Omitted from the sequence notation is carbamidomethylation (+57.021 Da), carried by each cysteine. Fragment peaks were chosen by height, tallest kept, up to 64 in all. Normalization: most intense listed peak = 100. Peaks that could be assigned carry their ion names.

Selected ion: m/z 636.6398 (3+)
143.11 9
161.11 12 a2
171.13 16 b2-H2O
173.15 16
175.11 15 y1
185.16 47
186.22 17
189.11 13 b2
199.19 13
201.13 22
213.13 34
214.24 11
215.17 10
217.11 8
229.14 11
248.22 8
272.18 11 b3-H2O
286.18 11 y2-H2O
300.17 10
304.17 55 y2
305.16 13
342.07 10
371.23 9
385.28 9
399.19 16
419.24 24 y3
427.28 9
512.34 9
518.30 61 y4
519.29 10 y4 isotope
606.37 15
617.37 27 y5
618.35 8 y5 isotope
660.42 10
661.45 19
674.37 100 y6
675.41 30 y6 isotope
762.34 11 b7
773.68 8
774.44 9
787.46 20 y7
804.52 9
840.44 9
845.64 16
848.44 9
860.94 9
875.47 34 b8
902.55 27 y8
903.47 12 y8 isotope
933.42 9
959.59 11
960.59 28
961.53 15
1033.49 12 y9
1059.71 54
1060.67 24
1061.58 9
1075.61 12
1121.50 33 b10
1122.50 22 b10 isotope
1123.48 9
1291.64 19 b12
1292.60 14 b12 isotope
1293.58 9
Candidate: STTMGHFLMDLGVVDER - 0.99
Calculated monoisotopic mass: 1906.8917 Da
Precursor mass error: +3.1 ppm
Intensity explained: 51%
Cleavages seen: 11 of 16
Protein: Elongation factor 1-alpha (tuf, A9A3J8)
Location: 20-36
Protein's organism: Nitrosopumilus maritimus
Measured neutral mass: 1906.898 Da

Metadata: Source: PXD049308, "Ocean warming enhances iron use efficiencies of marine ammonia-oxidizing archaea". The sample originates from Nitrosopumilus maritimus SCM1. Conditions of this sample: strain: SCM1; material: whole cells; medium: trace metal clean medium with 1 mM ammonia. Enzymatic digestion was performed using trypsin. Instrument: Orbitrap Fusion. Fragment m/z values are accurate only to about 0.5.